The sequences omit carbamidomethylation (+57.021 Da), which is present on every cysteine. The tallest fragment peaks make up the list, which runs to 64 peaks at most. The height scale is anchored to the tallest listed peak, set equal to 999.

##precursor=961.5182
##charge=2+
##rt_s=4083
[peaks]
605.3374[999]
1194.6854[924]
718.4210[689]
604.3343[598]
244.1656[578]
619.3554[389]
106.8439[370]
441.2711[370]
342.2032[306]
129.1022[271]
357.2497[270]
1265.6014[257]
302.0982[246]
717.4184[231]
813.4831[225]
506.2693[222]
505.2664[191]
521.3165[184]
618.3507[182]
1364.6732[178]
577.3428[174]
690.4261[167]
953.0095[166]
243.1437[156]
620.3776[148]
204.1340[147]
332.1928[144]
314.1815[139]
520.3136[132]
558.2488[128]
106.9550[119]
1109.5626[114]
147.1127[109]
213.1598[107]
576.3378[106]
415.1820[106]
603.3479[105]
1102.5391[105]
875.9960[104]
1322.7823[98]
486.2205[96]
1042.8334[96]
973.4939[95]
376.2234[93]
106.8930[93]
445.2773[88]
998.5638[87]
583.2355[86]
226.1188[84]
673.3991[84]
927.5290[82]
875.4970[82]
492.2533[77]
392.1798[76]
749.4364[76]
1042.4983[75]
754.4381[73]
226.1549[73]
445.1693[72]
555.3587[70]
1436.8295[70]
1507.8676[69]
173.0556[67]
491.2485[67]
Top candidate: GDEIANKPVANPLSALQGK (99%)
Elemental formula: C83H140N24O28; Theoretical neutral mass: 1921.0269 Da; Precursor error: -2.6 ppm; Matched intensity: 30%; Backbone bonds with an ion: 14 of 18
Identified fragments: 129.1022 -> y1-H2O, 147.1127 -> y1, 173.0556 -> b2, 204.1340 -> y2, 302.0982 -> b3, 314.1815 -> y3-H2O, 332.1928 -> y3, 415.1820 -> b4, 445.2773 -> y4, 486.2205 -> b5, 583.2355 -> b6-NH3, 603.3479 -> y6, 754.4381 -> y15++, 813.4831 -> y8, 875.4970 -> y17++, 875.9960 -> y17++ iso1, 927.5290 -> y9, 953.0095 -> prec-NH3++, 998.5638 -> y10, 1109.5626 -> b11, 1194.6854 -> y12, 1322.7823 -> y13, 1436.8295 -> y14, 1507.8676 -> y15

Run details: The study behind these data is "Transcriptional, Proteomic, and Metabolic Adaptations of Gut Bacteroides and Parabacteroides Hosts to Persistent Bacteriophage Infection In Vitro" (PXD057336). Protease: trypsin. MS instrument: Orbitrap Exploris 480 | fragmentation: HCD.